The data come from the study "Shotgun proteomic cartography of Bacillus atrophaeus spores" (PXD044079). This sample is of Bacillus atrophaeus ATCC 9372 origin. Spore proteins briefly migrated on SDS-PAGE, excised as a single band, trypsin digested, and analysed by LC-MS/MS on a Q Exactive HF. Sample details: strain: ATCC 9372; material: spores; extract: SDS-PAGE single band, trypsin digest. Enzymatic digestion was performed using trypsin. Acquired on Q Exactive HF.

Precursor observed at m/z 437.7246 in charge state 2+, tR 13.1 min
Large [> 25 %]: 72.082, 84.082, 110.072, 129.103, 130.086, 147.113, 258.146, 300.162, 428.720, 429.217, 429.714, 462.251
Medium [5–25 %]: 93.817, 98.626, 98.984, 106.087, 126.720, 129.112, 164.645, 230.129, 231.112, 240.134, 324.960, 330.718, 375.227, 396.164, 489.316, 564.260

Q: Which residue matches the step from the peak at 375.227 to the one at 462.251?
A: The gap is 87.024, which matches serine (S), residue mass 87.032.

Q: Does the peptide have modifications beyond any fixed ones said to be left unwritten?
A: No modification to report.

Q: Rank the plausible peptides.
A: QFHSVEK
Estimated confidence: 98%

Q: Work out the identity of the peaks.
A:
| m/z | ion |
|---|---|
| 110.072 | immonium H |
| 147.113 | y1 |
| 129.103 | y1-H2O |
| 429.217 | p-NH3^2 |
| 84.082 | immonium K-NH3 |
| 130.086 | y1-NH3 |
| 428.720 | p-H2O^2 |
| 462.251 | y4 |
| 258.146 | y2-H2O |
| 300.162 | y5^2 |
| 72.082 | immonium V |
| 396.164 | b3-NH3 |
| 375.227 | y3 |

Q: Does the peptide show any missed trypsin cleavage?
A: Zero.

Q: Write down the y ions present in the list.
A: y1, y3, y4 and y5.